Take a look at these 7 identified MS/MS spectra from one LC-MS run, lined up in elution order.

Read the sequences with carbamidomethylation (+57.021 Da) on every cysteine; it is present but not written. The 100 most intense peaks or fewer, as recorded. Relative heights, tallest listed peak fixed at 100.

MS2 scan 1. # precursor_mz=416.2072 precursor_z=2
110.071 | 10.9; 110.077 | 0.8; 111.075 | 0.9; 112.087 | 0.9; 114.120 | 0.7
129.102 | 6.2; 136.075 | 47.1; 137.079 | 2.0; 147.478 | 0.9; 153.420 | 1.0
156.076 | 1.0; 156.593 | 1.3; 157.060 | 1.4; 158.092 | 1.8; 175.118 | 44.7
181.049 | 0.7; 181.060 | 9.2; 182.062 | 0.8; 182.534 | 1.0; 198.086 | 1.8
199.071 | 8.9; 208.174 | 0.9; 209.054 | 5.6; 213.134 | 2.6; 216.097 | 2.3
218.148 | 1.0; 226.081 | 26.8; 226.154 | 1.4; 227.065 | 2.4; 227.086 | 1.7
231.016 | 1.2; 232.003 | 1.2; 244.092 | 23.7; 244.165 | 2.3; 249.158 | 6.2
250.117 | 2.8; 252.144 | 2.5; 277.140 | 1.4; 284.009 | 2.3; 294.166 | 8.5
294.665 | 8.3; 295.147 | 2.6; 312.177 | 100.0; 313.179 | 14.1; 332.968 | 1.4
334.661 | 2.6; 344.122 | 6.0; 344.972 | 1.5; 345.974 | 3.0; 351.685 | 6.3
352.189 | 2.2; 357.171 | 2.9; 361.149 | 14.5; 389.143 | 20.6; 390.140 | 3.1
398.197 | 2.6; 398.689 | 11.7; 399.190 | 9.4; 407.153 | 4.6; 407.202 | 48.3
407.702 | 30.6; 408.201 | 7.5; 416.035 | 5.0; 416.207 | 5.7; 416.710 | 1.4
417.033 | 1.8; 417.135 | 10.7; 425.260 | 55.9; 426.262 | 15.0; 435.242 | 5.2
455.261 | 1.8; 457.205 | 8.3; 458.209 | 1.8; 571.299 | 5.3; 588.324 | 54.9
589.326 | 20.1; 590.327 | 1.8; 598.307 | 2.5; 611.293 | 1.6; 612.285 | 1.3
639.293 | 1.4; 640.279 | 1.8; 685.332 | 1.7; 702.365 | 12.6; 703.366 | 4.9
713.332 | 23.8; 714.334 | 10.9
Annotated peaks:
* 175.118 = y1
* 312.177 = y2
* 425.260 = y3
* 588.324 = y4
* 702.365 = y5
* 351.685 = y5++
* 244.092 = b2
* 407.153 = b3
* 158.092 = y1-NH3
* 294.166 = y2-H2O
* 295.147 = y2-NH3
* 571.299 = y4-NH3
* 685.332 = y5-NH3
* 226.081 = b2-H2O
* 227.065 = b2-NH3
* 389.143 = b3-H2O
* 216.097 = a2
* 407.202 = parent-H2O++
* 416.207 = parent++
* 110.071 = H immonium
* 112.087 = R-NH3 immonium
* 136.075 = Y immonium
* 111.075 = H immonium isotope
* 137.079 = Y immonium isotope
* 227.086 = b2-H2O isotope
* 313.179 = y2 isotope
* 352.189 = y5++ isotope
* 407.702 = parent-H2O++ isotope
* 408.201 = parent-H2O++ 2nd isotope
* 416.710 = parent++ isotope
* 426.262 = y3 isotope
* 589.326 = y4 isotope
* 590.327 = y4 2nd isotope
* 703.366 = y5 isotope
Match: ENYIHR
Confidence: 99%
Theoretical neutral mass: 830.4035 Da | Precursor error: -4.4 ppm | Cleavages seen: 5 of 5 | Observed mass: 830.400 Da

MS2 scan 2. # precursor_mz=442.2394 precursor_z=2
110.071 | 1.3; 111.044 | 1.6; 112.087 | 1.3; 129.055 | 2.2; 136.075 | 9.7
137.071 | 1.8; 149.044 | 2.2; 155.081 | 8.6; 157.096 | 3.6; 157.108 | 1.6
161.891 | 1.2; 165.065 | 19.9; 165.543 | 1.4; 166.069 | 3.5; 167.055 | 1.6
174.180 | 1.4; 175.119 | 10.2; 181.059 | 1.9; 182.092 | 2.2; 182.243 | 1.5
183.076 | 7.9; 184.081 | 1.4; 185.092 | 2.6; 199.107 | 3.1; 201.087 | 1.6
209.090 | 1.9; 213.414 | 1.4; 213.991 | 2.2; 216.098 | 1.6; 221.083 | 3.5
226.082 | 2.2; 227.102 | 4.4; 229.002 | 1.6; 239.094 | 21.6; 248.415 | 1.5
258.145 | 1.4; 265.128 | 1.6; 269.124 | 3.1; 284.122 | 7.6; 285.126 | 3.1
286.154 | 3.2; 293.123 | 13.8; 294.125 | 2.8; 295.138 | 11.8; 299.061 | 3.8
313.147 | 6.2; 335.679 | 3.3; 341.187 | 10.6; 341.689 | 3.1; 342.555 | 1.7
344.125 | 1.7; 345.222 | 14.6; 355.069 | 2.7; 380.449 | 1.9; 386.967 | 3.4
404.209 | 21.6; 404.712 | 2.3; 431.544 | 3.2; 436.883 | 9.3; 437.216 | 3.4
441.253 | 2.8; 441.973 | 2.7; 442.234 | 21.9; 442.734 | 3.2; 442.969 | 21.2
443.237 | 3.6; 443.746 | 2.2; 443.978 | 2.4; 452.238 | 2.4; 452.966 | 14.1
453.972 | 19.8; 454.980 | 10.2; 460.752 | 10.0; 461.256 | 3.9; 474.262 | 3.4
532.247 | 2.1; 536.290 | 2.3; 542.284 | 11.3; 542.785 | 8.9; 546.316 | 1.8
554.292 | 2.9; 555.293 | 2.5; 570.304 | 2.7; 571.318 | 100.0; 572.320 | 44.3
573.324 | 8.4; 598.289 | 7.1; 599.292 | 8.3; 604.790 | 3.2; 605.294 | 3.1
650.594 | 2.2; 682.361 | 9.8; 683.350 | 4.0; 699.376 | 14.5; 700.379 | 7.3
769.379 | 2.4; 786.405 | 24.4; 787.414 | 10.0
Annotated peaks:
* 175.119 = y1
* 345.222 = y3
* 474.262 = y4
* 571.318 = y5
* 699.376 = y6
* 786.405 = y7
* 185.092 = b2
* 313.147 = b3
* 157.108 = y1-H2O
* 554.292 = y5-NH3
* 682.361 = y6-NH3
* 341.187 = y6-H2O++
* 769.379 = y7-NH3
* 295.138 = b3-H2O
* 157.096 = a2
* 442.234 = parent++
* 199.107 = int PE-CO
* 209.090 = int PE-H2O
* 216.098 = int SQ
* 227.102 = int PE
* 284.122 = int PEG
* 112.087 = R-NH3 immonium
* 285.126 = int PEG isotope
* 341.689 = y6-H2O++ isotope
* 442.734 = parent++ isotope
* 443.237 = parent++ 2nd isotope
* 572.320 = y5 isotope
* 573.324 = y5 2nd isotope
* 700.379 = y6 isotope
* 787.414 = y7 isotope
Match: PSQPEGLR
Confidence: 90%
Theoretical neutral mass: 882.4559 Da | Precursor error: +9.4 ppm | Cleavages seen: 6 of 7 | Protein's organism: Homo sapiens | Observed mass: 882.464 Da

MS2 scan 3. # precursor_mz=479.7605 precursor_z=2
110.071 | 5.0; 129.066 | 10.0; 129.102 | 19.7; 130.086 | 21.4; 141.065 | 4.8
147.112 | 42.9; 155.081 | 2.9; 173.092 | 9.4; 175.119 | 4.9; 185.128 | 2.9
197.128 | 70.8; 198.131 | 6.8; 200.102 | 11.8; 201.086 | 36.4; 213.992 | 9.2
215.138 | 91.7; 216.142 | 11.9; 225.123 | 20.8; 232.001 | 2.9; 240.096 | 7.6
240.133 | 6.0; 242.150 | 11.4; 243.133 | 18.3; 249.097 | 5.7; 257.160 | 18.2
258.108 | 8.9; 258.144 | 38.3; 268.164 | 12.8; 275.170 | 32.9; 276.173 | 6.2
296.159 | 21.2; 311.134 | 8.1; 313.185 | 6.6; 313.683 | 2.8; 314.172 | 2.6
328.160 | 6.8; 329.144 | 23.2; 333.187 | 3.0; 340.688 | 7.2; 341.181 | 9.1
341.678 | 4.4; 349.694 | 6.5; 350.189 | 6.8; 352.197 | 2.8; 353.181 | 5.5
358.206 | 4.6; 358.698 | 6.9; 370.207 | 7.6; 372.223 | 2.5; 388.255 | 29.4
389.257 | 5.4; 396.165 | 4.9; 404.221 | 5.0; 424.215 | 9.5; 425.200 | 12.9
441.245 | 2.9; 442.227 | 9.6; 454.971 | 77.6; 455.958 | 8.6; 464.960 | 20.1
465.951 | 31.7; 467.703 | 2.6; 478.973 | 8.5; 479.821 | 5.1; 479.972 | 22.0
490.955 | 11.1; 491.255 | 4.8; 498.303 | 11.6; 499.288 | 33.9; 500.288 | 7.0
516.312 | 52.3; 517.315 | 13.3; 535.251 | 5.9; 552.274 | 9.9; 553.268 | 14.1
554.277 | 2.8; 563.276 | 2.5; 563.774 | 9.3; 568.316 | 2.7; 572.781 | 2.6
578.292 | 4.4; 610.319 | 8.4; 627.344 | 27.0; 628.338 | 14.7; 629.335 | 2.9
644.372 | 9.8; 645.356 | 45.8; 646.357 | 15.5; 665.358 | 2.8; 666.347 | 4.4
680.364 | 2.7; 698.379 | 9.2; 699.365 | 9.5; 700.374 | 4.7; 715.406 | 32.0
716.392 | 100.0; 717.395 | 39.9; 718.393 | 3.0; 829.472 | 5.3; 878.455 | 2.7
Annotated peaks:
* 147.112 = y1
* 275.170 = y2
* 388.255 = y3
* 516.312 = y4
* 645.356 = y5
* 716.392 = y6
* 358.698 = y6++
* 829.472 = y7
* 243.133 = b2
* 314.172 = b3
* 129.102 = y1-H2O
* 130.086 = y1-NH3
* 257.160 = y2-H2O
* 258.144 = y2-NH3
* 498.303 = y4-H2O
* 499.288 = y4-NH3
* 699.365 = y6-NH3
* 350.189 = y6-NH3++
* 225.123 = b2-H2O
* 296.159 = b3-H2O
* 425.200 = b4-H2O
* 666.347 = b6-H2O
* 215.138 = a2
* 173.092 = int AQ[Deamidated]-CO
* 185.128 = int LA
* 201.086 = int AQ[Deamidated]
* 242.150 = int QI
* 258.108 = int Q[Deamidated]Q
* 329.144 = int AQ[Deamidated]Q
* 370.207 = int QIQ
* 442.227 = int LAQ[Deamidated]Q
* 216.142 = a2 isotope
* 276.173 = y2 isotope
* 389.257 = y3 isotope
* 500.288 = y4-NH3 isotope
* 517.315 = y4 isotope
* 646.357 = y5 isotope
* 700.374 = y6-NH3 isotope
* 717.395 = y6 isotope
* 718.393 = y6 2nd isotope
Match: ELAQ[Deamidated]QIQK
Confidence: 95%
Theoretical neutral mass: 957.5131 Da | Precursor error: -6.9 ppm | Cleavages seen: 7 of 7 | Observed mass: 957.506 Da

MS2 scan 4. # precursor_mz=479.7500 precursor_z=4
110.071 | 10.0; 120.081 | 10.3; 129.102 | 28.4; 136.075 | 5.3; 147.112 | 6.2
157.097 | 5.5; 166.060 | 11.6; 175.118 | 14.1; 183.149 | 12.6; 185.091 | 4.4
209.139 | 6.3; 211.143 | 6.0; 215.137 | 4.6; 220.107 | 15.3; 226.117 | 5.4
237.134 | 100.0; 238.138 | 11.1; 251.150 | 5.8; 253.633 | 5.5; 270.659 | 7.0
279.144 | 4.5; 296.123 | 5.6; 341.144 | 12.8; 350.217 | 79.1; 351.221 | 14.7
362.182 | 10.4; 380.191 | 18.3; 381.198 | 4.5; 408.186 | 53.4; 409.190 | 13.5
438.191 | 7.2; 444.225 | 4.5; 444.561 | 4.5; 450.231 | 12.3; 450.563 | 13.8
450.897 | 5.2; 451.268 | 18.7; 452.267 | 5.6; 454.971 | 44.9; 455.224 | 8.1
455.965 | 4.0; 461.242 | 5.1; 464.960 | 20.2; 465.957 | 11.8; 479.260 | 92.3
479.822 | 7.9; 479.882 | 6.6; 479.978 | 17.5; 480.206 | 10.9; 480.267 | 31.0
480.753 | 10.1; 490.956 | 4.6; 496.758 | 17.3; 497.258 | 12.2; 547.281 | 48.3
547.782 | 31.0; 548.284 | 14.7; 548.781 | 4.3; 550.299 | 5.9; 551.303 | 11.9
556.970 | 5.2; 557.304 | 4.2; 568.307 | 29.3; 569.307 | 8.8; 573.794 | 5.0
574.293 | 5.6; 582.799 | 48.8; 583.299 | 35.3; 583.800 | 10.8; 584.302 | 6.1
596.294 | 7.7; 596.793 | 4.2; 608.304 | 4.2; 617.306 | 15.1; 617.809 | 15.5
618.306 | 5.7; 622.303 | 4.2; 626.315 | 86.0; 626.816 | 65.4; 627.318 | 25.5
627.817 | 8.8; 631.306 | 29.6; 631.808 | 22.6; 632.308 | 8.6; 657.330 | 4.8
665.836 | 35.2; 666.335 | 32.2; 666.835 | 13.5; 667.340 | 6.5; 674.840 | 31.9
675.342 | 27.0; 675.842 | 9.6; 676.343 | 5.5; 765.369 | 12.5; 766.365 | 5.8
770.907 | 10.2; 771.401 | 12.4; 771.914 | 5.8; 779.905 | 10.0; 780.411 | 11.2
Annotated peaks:
* 175.118 = y1
* 765.369 = y6
* 461.242 = y7++
* 496.758 = y8++
* 547.281 = y9++
* 582.799 = y10++
* 626.315 = y11++
* 674.840 = y12++
* 450.231 = y12+++
* 779.905 = y14++
* 455.224 = b4
* 568.307 = b5
* 573.794 = y10-H2O++
* 617.306 = y11-H2O++
* 617.809 = y11-NH3++
* 665.836 = y12-H2O++
* 770.907 = y14-H2O++
* 771.401 = y14-NH3++
* 341.144 = b3-NH3
* 550.299 = b5-H2O
* 157.097 = int PS-CO
* 183.149 = int PL-CO
* 185.091 = int PS
* 211.143 = int PL
* 120.081 = F immonium
* 450.563 = y12+++ isotope
* 450.897 = y12+++ 2nd isotope
* 497.258 = y8++ isotope
* 547.782 = y9++ isotope
* 548.284 = y9++ 2nd isotope
* 548.781 = y9++ 3rd isotope
* 569.307 = b5 isotope
* 574.293 = y10-H2O++ isotope
* 583.299 = y10++ isotope
* 583.800 = y10++ 2nd isotope
* 584.302 = y10++ 3rd isotope
* 618.306 = y11-NH3++ isotope
* 626.816 = y11++ isotope
* 627.318 = y11++ 2nd isotope
* 627.817 = y11++ 3rd isotope
* 666.335 = y12-H2O++ isotope
* 666.835 = y12-H2O++ 2nd isotope
* 667.340 = y12-H2O++ 3rd isotope
* 675.342 = y12++ isotope
* 675.842 = y12++ 2nd isotope
* 676.343 = y12++ 3rd isotope
* 780.411 = y14++ isotope
Match: NDKPLPSATARPNTFMR
Confidence: 99%
Theoretical neutral mass: 1914.9734 Da | Precursor error: -1.3 ppm | Cleavages seen: 10 of 16 | Protein's organism: Homo sapiens | Observed mass: 1914.971 Da

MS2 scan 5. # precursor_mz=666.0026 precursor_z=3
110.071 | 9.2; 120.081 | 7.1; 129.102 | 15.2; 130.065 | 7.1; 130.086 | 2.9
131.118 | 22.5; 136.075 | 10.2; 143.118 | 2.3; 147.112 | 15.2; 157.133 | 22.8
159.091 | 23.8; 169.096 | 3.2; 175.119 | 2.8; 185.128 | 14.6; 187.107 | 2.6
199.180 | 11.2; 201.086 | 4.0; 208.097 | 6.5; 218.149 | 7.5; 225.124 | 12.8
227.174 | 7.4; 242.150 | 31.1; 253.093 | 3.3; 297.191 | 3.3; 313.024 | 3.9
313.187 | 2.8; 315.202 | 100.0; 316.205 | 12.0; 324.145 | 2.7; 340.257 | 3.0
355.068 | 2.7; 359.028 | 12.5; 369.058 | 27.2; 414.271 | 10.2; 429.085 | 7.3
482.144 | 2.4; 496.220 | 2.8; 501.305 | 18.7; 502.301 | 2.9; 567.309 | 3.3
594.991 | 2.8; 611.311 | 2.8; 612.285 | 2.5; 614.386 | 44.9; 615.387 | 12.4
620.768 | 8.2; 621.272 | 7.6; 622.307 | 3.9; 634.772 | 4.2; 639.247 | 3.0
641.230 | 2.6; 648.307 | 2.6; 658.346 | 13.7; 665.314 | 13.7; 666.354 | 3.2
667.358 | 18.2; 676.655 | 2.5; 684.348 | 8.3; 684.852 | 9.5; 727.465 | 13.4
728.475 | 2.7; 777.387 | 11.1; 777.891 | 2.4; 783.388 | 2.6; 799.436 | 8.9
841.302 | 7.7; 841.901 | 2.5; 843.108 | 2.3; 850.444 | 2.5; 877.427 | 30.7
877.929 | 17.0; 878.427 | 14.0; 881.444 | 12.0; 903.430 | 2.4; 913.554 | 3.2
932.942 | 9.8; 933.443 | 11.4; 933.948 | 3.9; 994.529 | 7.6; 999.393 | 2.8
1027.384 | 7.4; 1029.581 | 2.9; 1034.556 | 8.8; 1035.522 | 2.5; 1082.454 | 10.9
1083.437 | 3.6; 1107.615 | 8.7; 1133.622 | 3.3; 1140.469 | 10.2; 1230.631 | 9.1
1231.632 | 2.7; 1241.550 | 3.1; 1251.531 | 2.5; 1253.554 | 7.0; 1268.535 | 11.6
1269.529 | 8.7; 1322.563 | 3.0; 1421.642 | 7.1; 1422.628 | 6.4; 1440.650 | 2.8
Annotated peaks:
* 147.112 = y1
* 218.149 = y2
* 315.202 = y3
* 414.271 = y4
* 501.305 = y5
* 614.386 = y6
* 727.465 = y7
* 913.554 = y8
* 1230.631 = y11
* 684.348 = y12++
* 777.387 = y13++
* 841.901 = y14++
* 877.427 = y15++
* 242.150 = b2
* 313.187 = b3
* 1082.454 = b9
* 1268.535 = b10
* 634.772 = b10++
* 129.102 = y1-H2O
* 130.086 = y1-NH3
* 297.191 = y3-H2O
* 932.942 = y16-NH3++
* 225.124 = b2-NH3
* 169.096 = int PA
* 187.107 = int SV
* 199.180 = int IL-CO
* 201.086 = int AE
* 227.174 = int IL
* 253.093 = int HD
* 324.145 = int WH
* 110.071 = H immonium
* 159.091 = W immonium
* 316.205 = y3 isotope
* 615.387 = y6 isotope
* 684.852 = y12++ isotope
* 728.475 = y7 isotope
* 777.891 = y13++ isotope
* 877.929 = y15++ isotope
* 878.427 = y15++ 2nd isotope
* 933.443 = y16-NH3++ isotope
* 933.948 = y16-NH3++ 2nd isotope
* 1231.632 = y11 isotope
* 1269.529 = b10 isotope
Match: LQAEWHDSDWILSVPAK at M+1
Confidence: 90%
Theoretical neutral mass: 1993.9898 Da | Cleavages seen: 13 of 16 | Protein's organism: Homo sapiens | Observed mass: 1994.986 Da (M+1 peak)

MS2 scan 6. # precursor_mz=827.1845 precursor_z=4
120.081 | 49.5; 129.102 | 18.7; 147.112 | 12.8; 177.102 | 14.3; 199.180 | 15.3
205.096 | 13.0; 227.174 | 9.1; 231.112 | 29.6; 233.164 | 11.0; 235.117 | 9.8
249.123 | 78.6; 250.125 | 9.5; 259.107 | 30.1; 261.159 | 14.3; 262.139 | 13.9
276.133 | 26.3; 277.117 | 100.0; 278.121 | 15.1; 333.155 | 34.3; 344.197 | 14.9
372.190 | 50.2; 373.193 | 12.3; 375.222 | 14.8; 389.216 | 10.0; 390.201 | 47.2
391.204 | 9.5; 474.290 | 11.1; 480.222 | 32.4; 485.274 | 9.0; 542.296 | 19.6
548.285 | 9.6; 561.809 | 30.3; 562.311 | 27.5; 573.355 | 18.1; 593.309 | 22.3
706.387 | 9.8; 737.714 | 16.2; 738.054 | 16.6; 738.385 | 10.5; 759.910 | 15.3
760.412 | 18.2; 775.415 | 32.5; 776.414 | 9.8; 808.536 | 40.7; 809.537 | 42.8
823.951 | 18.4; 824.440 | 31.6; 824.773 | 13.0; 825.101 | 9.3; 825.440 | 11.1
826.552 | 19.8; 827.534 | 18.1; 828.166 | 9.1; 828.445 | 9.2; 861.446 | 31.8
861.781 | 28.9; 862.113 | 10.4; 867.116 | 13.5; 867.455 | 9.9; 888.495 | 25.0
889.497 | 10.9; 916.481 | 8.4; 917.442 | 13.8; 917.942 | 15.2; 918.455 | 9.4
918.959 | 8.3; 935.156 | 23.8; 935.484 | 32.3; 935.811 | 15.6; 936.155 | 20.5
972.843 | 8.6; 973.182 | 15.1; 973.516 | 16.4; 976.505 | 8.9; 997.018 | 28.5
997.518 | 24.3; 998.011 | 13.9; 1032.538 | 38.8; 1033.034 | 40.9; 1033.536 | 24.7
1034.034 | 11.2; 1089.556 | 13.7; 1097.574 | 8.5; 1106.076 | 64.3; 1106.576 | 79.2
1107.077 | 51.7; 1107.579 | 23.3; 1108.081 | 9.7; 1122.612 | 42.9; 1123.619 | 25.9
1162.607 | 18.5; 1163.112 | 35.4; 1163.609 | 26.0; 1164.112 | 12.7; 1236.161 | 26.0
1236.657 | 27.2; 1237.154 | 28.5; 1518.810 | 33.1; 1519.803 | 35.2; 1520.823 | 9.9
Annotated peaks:
* 147.112 = y1
* 262.139 = y2
* 375.222 = y3
* 474.290 = y4
* 573.355 = y5
* 775.415 = y7
* 888.495 = y8
* 1122.612 = y10
* 561.809 = y10++
* 1518.810 = y14
* 759.910 = y14++
* 823.951 = y15++
* 997.018 = y18++
* 1032.538 = y19++
* 1106.076 = y20++
* 737.714 = y20+++
* 1162.607 = y21++
* 1236.161 = y22++
* 824.440 = y22+++
* 867.116 = y23+++
* 935.156 = y25+++
* 972.843 = y26+++
* 277.117 = b2
* 390.201 = b3
* 129.102 = y1-H2O
* 1097.574 = y20-NH3++
* 259.107 = b2-H2O
* 372.190 = b3-H2O
* 485.274 = b4-H2O
* 542.296 = b5-H2O
* 249.123 = a2
* 177.102 = int GF-CO
* 199.180 = int LL-CO
* 205.096 = int GF
* 227.174 = int LL
* 233.164 = int FL-CO
* 235.117 = int PH
* 261.159 = int FL
* 276.133 = int FQ
* 333.155 = int GFQ
* 389.216 = int QFI
* 480.222 = int GFQF
* 120.081 = F immonium
* 250.125 = a2 isotope
* 278.121 = b2 isotope
* 373.193 = b3-H2O isotope
* 391.204 = b3 isotope
* 562.311 = y10++ isotope
* 738.054 = y20+++ isotope
* 738.385 = y20+++ 2nd isotope
* 760.412 = y14++ isotope
* 776.414 = y7 isotope
* 824.773 = y22+++ isotope
* 825.101 = y22+++ 2nd isotope
* 825.440 = y22+++ 3rd isotope
* 867.455 = y23+++ isotope
* 889.497 = y8 isotope
* 935.484 = y25+++ isotope
* 935.811 = y25+++ 2nd isotope
* 973.182 = y26+++ isotope
* 973.516 = y26+++ 2nd isotope
* 997.518 = y18++ isotope
* 1033.034 = y19++ isotope
* 1033.536 = y19++ 2nd isotope
* 1034.034 = y19++ 3rd isotope
* 1106.576 = y20++ isotope
* 1107.077 = y20++ 2nd isotope
* 1107.579 = y20++ 3rd isotope
* 1123.619 = y10 isotope
* 1163.112 = y21++ isotope
* 1163.609 = y21++ 2nd isotope
* 1164.112 = y21++ 3rd isotope
* 1236.657 = y22++ isotope
* 1237.154 = y22++ 2nd isotope
* 1519.803 = y14 isotope
Match: EFLLGFQFIFASMQKPEGLPHISDVVLDK
Confidence: 99%
Theoretical neutral mass: 3304.7206 Da | Precursor error: -3.5 ppm | Cleavages seen: 19 of 28 | Protein's organism: Homo sapiens | Observed mass: 3304.709 Da

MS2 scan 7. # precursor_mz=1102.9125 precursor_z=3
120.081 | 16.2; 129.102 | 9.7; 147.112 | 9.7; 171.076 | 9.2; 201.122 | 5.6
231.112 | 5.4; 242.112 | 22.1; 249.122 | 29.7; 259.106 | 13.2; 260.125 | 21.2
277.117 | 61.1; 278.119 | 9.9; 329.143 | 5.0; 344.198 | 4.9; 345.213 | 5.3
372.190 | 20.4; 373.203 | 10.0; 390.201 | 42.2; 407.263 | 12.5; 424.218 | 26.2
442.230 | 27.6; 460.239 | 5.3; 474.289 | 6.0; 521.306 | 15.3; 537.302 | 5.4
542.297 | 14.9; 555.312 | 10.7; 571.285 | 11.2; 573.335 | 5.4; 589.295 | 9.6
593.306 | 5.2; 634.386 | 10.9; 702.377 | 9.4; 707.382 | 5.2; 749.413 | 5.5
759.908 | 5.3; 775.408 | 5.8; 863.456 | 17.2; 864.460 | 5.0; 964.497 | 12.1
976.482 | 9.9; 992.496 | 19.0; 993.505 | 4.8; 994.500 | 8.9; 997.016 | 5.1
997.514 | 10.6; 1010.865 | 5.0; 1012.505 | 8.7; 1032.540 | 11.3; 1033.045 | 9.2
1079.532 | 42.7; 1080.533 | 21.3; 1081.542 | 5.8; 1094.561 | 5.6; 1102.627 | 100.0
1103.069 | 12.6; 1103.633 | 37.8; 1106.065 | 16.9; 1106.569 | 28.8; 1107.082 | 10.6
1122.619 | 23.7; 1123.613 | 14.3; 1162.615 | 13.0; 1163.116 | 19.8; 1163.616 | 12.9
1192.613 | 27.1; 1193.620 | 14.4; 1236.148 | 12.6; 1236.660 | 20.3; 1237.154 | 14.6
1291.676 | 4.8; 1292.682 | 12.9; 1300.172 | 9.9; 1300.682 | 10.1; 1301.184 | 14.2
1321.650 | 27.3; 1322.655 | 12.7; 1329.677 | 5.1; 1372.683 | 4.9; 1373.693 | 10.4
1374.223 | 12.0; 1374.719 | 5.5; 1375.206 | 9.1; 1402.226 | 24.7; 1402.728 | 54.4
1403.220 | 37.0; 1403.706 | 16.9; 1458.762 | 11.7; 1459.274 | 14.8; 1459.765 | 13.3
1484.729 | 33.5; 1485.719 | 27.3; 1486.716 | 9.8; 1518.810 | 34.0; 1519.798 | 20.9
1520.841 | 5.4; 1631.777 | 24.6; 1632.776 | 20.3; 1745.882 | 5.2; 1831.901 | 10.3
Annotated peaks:
* 147.112 = y1
* 474.289 = y4
* 775.408 = y7
* 1122.619 = y10
* 1518.810 = y14
* 759.908 = y14++
* 997.016 = y18++
* 1032.540 = y19++
* 1106.065 = y20++
* 1162.615 = y21++
* 1236.148 = y22++
* 1300.172 = y23++
* 1373.693 = y24++
* 1402.226 = y25++
* 1458.762 = y26++
* 277.117 = b2
* 390.201 = b3
* 707.382 = b6
* 129.102 = y1-H2O
* 702.377 = y13-H2O++
* 1291.676 = y23-NH3++
* 259.106 = b2-H2O
* 372.190 = b3-H2O
* 542.297 = b5-H2O
* 964.497 = b8-H2O
* 249.122 = a2
* 120.081 = F immonium
* 278.119 = b2 isotope
* 997.514 = y18++ isotope
* 1033.045 = y19++ isotope
* 1106.569 = y20++ isotope
* 1123.613 = y10 isotope
* 1163.116 = y21++ isotope
* 1163.616 = y21++ 2nd isotope
* 1236.660 = y22++ isotope
* 1237.154 = y22++ 2nd isotope
* 1300.682 = y23++ isotope
* 1301.184 = y23++ 2nd isotope
* 1402.728 = y25++ isotope
* 1403.220 = y25++ 2nd isotope
* 1459.274 = y26++ isotope
* 1459.765 = y26++ 2nd isotope
Match: EFLLGFQFIFASMQKPEGLPHISDVVLDK at M+1
Confidence: 90%
Theoretical neutral mass: 3304.7206 Da | Cleavages seen: 15 of 28 | Protein's organism: Homo sapiens | Observed mass: 3305.716 Da (M+1 peak)

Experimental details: The sample was prepared from Homo sapiens. The sample was digested using trypsin. Fragmentation type: HCD.